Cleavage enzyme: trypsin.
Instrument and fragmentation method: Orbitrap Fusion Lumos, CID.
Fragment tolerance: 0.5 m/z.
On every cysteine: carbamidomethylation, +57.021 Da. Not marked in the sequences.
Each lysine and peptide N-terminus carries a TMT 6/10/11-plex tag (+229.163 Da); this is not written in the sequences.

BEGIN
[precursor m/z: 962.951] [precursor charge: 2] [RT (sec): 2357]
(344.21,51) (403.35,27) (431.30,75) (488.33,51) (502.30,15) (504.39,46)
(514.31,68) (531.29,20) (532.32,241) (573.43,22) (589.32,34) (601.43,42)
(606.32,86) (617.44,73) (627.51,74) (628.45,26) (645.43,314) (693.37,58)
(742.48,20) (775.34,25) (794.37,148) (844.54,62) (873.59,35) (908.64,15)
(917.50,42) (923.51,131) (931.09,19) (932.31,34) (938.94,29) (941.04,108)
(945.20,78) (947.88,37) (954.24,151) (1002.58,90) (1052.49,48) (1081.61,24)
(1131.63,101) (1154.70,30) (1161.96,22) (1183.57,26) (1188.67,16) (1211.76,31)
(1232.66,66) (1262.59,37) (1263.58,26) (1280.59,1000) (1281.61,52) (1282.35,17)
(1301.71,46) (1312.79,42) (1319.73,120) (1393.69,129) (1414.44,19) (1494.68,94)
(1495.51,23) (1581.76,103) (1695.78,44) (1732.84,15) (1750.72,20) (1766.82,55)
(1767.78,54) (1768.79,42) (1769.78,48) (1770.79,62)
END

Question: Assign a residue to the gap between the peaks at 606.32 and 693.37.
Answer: Measured gap 87.05 versus residue mass 87.03: a match to serine (S).

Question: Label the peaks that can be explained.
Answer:
* 606.32 = y5+
* 693.37 = y6+ +S
* 794.37 = y7+ +T
* 923.51 = y8+ +E
* 1052.49 = y9+ +E
* 1183.57 = y10+ +M
* 1280.59 = y11+ +P
* 1393.69 = y12+ +L
* 1494.68 = y13+ +T
* 1581.76 = y14+ +S
* 344.21 = b1+ +N
* 431.30 = b2+ +S
* 532.32 = b3+ +T
* 645.43 = b4+ +L
* 742.48 = b5+ +P
* 873.59 = b6+ +M
* 1002.58 = b7+ +E
* 1131.63 = b8+ +E
* 1232.66 = b9+ +T
* 1319.73 = b10+ +S
* 1750.72 = b14+
* 589.32 = y5-NH3+
* 1262.59 = y11-H2O+
* 514.31 = b3-H2O+
* 627.51 = b4-H2O+
* 1301.71 = b10-H2O+
* 1732.84 = b14-H2O+
* 403.35 = a2+
* 504.39 = a3+
* 617.44 = a4+
* 954.24 = p-H2O++
* 1281.61 = y11+ isotope
* 1495.51 = y13+ isotope

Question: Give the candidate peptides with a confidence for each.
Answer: NSTLPMEETSPCSSR
Reliability: 0.99

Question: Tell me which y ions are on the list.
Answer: y5, y6, y7, y8, y9, y10, y11, y12, y13 and y14.

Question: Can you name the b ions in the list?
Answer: b1, b2, b3, b4, b5, b6, b7, b8, b9, b10 and b14.

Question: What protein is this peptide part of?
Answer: Histone-lysine N-methyltransferase SETD2 (SETD2, Q9BYW2), residues 1075 to 1089.